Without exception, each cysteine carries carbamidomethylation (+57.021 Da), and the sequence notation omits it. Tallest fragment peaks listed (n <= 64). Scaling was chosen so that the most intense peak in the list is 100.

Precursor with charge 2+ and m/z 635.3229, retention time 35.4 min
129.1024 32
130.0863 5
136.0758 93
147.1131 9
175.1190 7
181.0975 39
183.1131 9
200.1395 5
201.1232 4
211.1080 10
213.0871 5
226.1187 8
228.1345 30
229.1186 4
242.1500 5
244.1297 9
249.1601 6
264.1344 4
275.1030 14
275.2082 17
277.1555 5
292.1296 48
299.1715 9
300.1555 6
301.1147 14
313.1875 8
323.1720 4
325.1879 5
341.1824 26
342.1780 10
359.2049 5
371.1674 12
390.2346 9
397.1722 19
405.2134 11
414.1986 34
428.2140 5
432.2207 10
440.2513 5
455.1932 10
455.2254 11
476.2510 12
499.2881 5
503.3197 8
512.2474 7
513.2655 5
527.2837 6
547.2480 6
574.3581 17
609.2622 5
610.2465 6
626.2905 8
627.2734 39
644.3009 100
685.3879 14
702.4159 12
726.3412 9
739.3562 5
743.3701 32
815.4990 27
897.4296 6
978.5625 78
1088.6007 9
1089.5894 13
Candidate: LNADIVPDKNGN (99%)
Elemental formula: C53H88N16O20; Mass error: -3.8 ppm; Matched intensity: 39%; Peptide ends: one end was not made by the enzyme
Annotation:
200.1395	a_2
211.1080	b_2-NH3
228.1345	b_2
299.1715	b_3
300.1555	ADI internal
301.1147	NAD internal
341.1824	PDK internal
397.1722	b_4-NH3
414.1986	b_4
432.2207	y_4
440.2513	VPDK internal
455.2254	PDKN internal
499.2881	a_5
512.2474	PDKNG internal
527.2837	b_5
547.2480	y_5
626.2905	y_6-H2O
627.2734	y_6-NH3
644.3009	y_6
726.3412	y_7-NH3
743.3701	y_7

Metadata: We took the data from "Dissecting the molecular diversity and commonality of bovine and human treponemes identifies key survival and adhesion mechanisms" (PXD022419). The sample: organism: Treponema phagedenis; material: cell pellet. Peptides were produced with trypsin as the protease. Instrument = Q Exactive.